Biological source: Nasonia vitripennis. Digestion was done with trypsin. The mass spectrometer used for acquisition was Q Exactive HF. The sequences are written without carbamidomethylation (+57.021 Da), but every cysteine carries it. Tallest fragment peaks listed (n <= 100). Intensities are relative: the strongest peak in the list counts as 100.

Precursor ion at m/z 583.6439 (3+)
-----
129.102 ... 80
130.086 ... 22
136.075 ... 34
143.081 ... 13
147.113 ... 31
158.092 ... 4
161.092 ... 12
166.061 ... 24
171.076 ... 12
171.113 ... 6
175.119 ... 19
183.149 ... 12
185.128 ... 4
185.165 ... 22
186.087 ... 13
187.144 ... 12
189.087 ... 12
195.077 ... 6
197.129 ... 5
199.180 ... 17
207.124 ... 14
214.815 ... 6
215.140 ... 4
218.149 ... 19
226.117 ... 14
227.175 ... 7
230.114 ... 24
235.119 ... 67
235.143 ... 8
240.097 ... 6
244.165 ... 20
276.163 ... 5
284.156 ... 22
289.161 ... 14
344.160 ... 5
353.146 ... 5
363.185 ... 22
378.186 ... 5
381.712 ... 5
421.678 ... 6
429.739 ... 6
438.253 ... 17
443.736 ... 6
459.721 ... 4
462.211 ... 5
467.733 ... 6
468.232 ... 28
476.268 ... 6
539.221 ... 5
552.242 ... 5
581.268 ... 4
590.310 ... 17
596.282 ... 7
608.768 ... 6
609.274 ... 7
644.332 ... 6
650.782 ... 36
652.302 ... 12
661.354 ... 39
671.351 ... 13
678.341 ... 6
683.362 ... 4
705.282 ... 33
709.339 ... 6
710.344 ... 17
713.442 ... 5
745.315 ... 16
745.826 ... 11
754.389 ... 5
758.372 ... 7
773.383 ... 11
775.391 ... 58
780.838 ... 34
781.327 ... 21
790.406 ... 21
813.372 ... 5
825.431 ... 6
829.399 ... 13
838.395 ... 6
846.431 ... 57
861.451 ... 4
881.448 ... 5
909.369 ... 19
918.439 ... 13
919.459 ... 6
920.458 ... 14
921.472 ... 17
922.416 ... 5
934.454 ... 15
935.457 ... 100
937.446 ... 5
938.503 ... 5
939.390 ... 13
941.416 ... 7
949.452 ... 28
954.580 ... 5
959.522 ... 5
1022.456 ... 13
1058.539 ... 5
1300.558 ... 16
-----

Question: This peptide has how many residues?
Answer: It has 15 residues.

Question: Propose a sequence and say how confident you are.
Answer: KKFEQELANANISEK
Reliability: 0.99

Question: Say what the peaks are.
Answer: b2^2 129.102, y7 775.391, y8 846.431, b5 661.354, y1 147.113, y1-NH3 130.086, y3 363.185, b6 790.406, y5 590.310, y8-NH3 829.399, b6-NH3 773.383, y7-NH3 758.372, b5-NH3 644.332, y4 476.268, b7-NH3^2 443.736, y9 959.522

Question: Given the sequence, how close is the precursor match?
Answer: Taking 583.6441 as the calculated m/z, the error equals -0.3 ppm.